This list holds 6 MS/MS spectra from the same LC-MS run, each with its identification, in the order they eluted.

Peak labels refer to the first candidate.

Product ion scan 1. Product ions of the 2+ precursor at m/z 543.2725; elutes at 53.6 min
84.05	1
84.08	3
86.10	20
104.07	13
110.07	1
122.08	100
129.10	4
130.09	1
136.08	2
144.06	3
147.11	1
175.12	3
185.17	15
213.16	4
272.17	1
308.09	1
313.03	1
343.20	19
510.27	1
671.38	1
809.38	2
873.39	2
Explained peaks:
y1 +R	175.12
y4 +AYT	510.27
y7 +SEM[Oxidation]	873.39
b2 +IV	213.16
y7-CH4SO	809.38
a2	185.17
E-H2O immonium	84.05
L/I immonium	86.10
Y immonium	136.08
Sequence: IVSEM[Oxidation]AYTR
Chance of being right: 0.90
PTMs: oxidation on M5
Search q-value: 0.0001
Order taken from the database: I1-V2, S3-M5, A6-T8

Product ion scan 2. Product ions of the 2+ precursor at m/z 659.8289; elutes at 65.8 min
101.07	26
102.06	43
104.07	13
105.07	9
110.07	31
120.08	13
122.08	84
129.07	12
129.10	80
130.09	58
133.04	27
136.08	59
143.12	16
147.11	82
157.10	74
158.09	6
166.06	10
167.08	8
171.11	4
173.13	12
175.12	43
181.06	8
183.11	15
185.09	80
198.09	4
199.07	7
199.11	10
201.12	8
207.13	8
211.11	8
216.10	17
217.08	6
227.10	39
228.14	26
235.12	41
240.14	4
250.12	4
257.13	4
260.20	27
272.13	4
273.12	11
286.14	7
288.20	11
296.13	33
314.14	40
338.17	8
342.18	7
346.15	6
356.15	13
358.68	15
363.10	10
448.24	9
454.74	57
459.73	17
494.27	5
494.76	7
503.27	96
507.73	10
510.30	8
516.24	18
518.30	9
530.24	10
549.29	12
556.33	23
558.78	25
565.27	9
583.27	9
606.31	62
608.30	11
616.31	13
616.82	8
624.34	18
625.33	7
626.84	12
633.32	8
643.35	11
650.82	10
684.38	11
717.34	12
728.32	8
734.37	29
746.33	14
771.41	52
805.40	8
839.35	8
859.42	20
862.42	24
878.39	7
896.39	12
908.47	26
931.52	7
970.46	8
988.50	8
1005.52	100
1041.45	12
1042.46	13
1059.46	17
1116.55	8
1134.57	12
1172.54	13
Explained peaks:
y1 +K	147.11
y2 +I	260.20
y4 +SY	510.30
y5 +N	624.34
y6 +F	771.41
y7 +H	908.47
y7++	454.74
y8 +P	1005.52
y8++	503.27
y9 +E	1134.57
y10++ +P	616.31
b2 +SP	185.09
b3 +E	314.14
b8	896.39
b9 +Y	1059.46
b10 +I	1172.54
y1-H2O	129.10
y1-NH3	130.09
y8-NH3	988.50
y9-H2O	1116.55
y9-H2O++	558.78
b2-H2O	167.08
b3-H2O	296.13
b5-H2O	530.24
b9-H2O	1041.45
a2	157.10
a3	286.14
prec-H2O++	650.82
int(PE-CO)	199.11
int(PH-CO)	207.13
int(PE)	227.10
int(PH)	235.12
int(PHFNS)	583.27
int(PHFNSY)	746.33
E immonium	102.06
H immonium	110.07
F immonium	120.08
Y immonium	136.08
b9-H2O isotope	1042.46
Sequence: SPEPHFNSYIK
Chance of being right: 0.99
PTMs: none
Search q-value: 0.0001
Order taken from the database: none
Further peaks fit a co-eluting peptide: LNNPEESISQGAQGTC[Carbamidomethyl]IR (3+, m/z 658.65): y1 175.12, b2 228.14, y2 288.20, b3 342.18, y3 448.24, y4 549.29, y5 606.31, y6 734.37, y7 805.40, y8 862.42

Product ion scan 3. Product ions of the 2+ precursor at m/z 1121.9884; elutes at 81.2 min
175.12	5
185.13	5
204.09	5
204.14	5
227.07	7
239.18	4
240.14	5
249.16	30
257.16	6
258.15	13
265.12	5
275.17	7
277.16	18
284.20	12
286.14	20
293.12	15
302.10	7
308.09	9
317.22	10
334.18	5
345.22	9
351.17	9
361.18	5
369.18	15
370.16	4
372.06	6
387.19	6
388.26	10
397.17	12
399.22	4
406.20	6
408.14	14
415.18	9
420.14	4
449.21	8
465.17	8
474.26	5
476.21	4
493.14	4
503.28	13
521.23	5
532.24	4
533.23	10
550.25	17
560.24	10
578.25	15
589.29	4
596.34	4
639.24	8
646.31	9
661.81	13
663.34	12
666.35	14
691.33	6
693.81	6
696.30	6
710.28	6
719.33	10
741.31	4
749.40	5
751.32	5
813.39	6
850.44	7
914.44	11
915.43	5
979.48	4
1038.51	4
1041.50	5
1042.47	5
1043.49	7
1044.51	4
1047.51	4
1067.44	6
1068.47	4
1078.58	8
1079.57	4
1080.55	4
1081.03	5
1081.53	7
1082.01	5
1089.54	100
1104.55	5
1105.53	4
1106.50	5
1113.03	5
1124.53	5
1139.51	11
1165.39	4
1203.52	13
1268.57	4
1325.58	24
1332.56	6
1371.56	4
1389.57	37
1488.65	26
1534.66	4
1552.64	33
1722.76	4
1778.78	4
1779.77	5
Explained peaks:
y2 +QK	275.17
y3 +I	388.26
y4 +D	503.28
y5 +Y	666.35
y6 +M[Oxidation]	813.39
y7 +T	914.44
y8 +E	1043.49
y9 +C[Carbamidomethyl]	1203.52
y10 +E	1332.56
y11 +G	1389.57
y12 +Y	1552.64
y14 +GI	1722.76
b2 +IY	277.16
b3 +E	406.20
b4 +D	521.23
b5 +G	578.25
b6 +I	691.33
y2-H2O	257.16
y2-NH3	258.15
y7-CH4SO	850.44
y8-CH4SO	979.48
y9-CH4SO	1139.51
y11-CH4SO	1325.58
y11-H2O	1371.56
y12-CH4SO	1488.65
b5-H2O	560.24
a2	249.16
a5	550.25
a6	663.34
int(DGI)	286.14
int(EDG)	302.10
int(GIY)	334.18
int(YED)	408.14
int(EDGI)	415.18
int(DGIY)	449.21
int(YEDG)	465.17
Sequence: IYEDGIYGEC[Carbamidomethyl]ETM[Oxidation]YDIQK
Chance of being right: 0.99
PTMs: carbamidomethylation on C10 and oxidation on M13
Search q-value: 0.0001
Order taken from the database: I1-Y2, Q17-K18

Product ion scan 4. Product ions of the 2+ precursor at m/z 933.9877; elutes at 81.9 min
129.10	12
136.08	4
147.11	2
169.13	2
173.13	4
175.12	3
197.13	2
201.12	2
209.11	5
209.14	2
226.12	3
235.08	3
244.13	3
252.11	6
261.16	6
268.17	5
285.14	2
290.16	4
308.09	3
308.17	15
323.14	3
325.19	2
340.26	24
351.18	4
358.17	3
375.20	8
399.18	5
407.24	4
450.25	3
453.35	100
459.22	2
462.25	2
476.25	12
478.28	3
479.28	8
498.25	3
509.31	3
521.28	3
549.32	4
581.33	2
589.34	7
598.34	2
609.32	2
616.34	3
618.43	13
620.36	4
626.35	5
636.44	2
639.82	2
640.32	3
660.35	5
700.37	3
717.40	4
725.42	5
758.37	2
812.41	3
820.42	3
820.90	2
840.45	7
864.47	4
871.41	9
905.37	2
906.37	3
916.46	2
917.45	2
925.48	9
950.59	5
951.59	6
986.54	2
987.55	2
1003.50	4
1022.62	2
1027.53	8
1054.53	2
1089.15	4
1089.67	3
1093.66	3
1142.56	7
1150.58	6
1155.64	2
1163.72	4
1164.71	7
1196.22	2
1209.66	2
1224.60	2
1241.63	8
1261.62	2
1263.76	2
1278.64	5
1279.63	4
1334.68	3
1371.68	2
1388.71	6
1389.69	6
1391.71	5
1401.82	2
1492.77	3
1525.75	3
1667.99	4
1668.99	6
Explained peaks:
y1 +K	147.11
y2 +N	261.16
y3 +N	375.20
y4 +T	476.25
y5 +L	589.34
y6 +Q	717.40
y7 +F	864.47
y8 +Y	1027.53
y9 +D	1142.56
y10 +V	1241.63
y11 +F	1388.71
y12 +H	1525.75
b4	479.28
b5 +F	626.35
b6 +V	725.42
b7 +D	840.45
b8 +Y	1003.50
b9 +F	1150.58
b10 +Q	1278.64
b10++	639.82
b11 +L	1391.71
b12 +T	1492.77
y1-H2O	129.10
y2-NH3	244.13
y3-NH3	358.17
y4-NH3	459.22
y6-NH3	700.37
y10-NH3	1224.60
y11-NH3	1371.68
b3-NH3	325.19
b4-NH3	462.25
b5-NH3	609.32
b10-NH3	1261.62
prec-NH3++	925.48
int(VNH)	351.18
int(NHF)	399.18
int(VNHF)	498.25
Y immonium	136.08
b10++ isotope	640.32
Sequence: KVNHFVDYFQLTNNK
Chance of being right: 0.99
PTMs: none
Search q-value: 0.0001
Order taken from the database: K1-N3

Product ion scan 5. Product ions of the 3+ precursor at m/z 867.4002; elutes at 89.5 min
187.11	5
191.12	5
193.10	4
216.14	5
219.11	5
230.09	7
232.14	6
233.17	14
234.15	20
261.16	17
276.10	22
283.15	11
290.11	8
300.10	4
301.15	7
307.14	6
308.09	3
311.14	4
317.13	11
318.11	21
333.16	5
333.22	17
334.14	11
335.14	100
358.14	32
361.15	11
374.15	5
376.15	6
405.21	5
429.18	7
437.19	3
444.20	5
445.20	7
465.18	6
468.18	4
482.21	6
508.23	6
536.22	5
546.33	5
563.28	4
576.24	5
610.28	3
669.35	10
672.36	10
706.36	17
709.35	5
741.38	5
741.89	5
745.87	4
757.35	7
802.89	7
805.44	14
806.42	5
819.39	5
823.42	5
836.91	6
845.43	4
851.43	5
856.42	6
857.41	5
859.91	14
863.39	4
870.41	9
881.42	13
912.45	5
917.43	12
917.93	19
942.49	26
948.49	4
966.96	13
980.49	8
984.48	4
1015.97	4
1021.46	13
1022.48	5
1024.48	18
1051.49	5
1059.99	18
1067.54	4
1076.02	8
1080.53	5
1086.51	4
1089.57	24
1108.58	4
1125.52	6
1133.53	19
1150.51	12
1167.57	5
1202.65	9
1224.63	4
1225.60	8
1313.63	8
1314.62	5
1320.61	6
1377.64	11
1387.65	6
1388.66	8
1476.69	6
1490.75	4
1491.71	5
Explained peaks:
y2 +SK	234.15
y3 +V	333.22
y5 +NV	546.33
y6 +C[Carbamidomethyl]	706.36
y7 +V	805.44
y8 +H	942.49
y9 +F	1089.57
y10 +I	1202.65
y12 +C[Carbamidomethyl]Q	1490.75
y12++	745.87
y13++ +N	802.89
y14++ +N	859.91
y15++ +D	917.43
y16++ +V	966.96
y17++ +D	1024.48
y18++ +A	1059.99
y19++ +F	1133.53
b3 +NGY	335.14
b4 +F	482.21
y2-H2O	216.14
y17-NH3++	1015.97
y18-NH3++	1051.49
b3-H2O	317.13
b3-NH3	318.11
b4-NH3	465.18
b5-NH3	536.22
a3	307.14
int(VS)	187.11
int(FA-CO)	191.12
int(FA)	219.11
int(IF-CO)	233.17
int(IF)	261.16
int(YF-CO)	283.15
int(YF)	311.14
int(FAD)	334.14
int(VC[Carbamidomethyl]N)	374.15
y15++ isotope	917.93
Sequence: NGYFADVDNNC[Carbamidomethyl]QIFHVC[Carbamidomethyl]NVVSK
Chance of being right: 0.99
PTMs: carbamidomethylation on C11 and carbamidomethylation on C17
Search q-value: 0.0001
Order taken from the database: N1-Y3, C11-Q12, N18-V19, S21-K22

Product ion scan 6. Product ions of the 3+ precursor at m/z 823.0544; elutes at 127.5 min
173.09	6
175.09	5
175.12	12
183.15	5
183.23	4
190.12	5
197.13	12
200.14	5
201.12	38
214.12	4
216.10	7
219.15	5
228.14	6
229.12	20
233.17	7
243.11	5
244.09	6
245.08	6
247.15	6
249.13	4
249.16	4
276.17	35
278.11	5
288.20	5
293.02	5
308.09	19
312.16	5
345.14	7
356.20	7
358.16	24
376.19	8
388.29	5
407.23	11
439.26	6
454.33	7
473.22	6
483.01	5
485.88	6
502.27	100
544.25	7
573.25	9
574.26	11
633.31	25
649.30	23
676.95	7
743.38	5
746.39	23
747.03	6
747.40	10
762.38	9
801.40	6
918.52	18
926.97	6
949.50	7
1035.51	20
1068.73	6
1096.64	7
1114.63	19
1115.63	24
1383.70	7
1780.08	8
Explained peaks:
y1 +R	175.12
y2 +T	276.17
y4 +PE	502.27
y5 +M[Oxidation]	649.30
b2 +DI	229.12
b5 +TNE	573.25
b3-H2O	312.16
a2	201.12
int(TNE)	345.14
Sequence: DITNEIELNM[Oxidation]GWSWLM[Oxidation]PETR
Chance of being right: 0.85
Other contenders: DITNEIELNM[Oxidation]GWSW[Oxidation]LMPETR [0.05]
The doubt is over which residue is modified.
PTMs: oxidation on M10 and oxidation on M16
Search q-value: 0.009
Order taken from the database: D1-I2, T3-E5, I6-L15, P17-E18

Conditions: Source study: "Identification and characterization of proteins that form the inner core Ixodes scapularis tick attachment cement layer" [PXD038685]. Species in the dataset: Ixodes scapularis and Oryctolagus cuniculus. The study identifies proteins forming the inner core layer of Ixodes scapularis attachment cement, aiming to find targets whose disruption would prevent tick feeding. Cement was isolated by laser-capture microdissection from cryosections of rabbit skin biopsies at sites where adult female ticks had been attached for 6 h or 24 h, and proteins were identified by LC-MS/MS, with unfed tick mouthparts used for comparison. Conditions of this sample: extract: urea protein extract, trypsin digest. Protease: trypsin. MS/MS acquired on Q Exactive HF.